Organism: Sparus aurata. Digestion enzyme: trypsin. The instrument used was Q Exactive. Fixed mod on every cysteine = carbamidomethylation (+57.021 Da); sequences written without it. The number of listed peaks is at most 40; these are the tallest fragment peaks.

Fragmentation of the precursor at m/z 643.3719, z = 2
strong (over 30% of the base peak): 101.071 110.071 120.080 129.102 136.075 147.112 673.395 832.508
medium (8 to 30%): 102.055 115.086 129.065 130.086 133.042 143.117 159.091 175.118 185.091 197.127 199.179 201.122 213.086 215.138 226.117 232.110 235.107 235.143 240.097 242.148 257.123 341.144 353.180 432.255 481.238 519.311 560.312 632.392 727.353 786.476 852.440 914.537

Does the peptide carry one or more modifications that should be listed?
No.

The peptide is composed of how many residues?
12 residues in total.

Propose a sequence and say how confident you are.
DPQLSLISATIK
Estimated confidence: confident

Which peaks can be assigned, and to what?
imm. Q: 101.071
y1-H2O: 129.102
y1-NH3: 130.086
y1: 147.112
a2: 185.091
b2: 213.086
b3: 341.144
y5: 519.311
y6: 632.392
y8: 832.508

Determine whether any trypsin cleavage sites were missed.
Missed sites: 0.